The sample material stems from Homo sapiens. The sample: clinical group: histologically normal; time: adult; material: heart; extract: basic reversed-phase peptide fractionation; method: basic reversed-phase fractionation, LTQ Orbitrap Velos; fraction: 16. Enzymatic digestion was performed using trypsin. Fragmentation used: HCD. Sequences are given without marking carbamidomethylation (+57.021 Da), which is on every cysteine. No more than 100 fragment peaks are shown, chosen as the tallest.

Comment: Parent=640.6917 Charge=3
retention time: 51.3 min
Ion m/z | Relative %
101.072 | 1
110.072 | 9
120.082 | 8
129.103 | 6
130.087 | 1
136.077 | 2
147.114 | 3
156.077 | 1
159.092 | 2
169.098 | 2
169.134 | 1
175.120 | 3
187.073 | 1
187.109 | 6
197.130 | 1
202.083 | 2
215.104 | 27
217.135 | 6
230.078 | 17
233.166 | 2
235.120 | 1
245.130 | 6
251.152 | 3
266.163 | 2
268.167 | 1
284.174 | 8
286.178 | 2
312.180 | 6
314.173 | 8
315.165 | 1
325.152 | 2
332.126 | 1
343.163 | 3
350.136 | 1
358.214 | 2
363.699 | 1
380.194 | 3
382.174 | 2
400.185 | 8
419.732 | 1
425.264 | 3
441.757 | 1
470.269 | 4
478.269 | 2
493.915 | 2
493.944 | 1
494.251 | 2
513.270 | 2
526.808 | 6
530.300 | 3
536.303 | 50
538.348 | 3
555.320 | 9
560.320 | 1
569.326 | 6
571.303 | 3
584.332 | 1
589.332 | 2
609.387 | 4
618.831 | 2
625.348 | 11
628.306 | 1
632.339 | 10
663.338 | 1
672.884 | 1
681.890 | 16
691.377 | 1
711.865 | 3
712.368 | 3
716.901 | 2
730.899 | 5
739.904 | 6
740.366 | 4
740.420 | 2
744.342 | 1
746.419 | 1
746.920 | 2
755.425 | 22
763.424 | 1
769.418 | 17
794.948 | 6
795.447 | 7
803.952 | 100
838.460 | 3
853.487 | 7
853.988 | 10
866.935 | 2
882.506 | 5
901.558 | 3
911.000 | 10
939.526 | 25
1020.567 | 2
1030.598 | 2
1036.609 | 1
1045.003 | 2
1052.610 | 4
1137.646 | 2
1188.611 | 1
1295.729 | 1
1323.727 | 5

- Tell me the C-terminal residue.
  Lysine, symbol K.

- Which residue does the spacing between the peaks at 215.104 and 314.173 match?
  Measured gap 99.069 versus residue mass 99.068: a match to valine (V).

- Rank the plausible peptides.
  VDVPFIGRPTPAVTWHK
ID confidence: firm, 99%

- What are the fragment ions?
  [(147.114, "y1"), (284.174, "y2"), (571.303, "y4"), (838.460, "y7"), (419.732, "y7^2"), (625.348, "y11^2"), (681.890, "y12^2"), (755.425, "y13^2"), (803.952, "y14^2"), (536.303, "y14^3"), (853.487, "y15^2"), (569.326, "y15^3"), (911.000, "y16^2"), (215.104, "b2"), (314.173, "b3"), (129.103, "y1-H2O"), (130.087, "y1-NH3"), (266.163, "y2-H2O"), (672.884, "y12-H2O^2"), (746.419, "y13-H2O^2"), (794.948, "y14-H2O^2"), (716.901, "b14-H2O^2"), (187.109, "a2"), (286.178, "a3"), (169.098, "internal PA"), (169.134, "internal VP-CO"), (197.130, "internal VP"), (217.135, "internal PF-CO"), (245.130, "internal PF"), (268.167, "internal PAV"), (358.214, "internal PFI"), (110.072, "Imm-H"), (120.082, "Imm-F"), (159.092, "Imm-W"), (746.920, "y13-H2O^2 M+1"), (795.447, "y14-H2O^2 M+1"), (853.988, "y15^2 M+1")]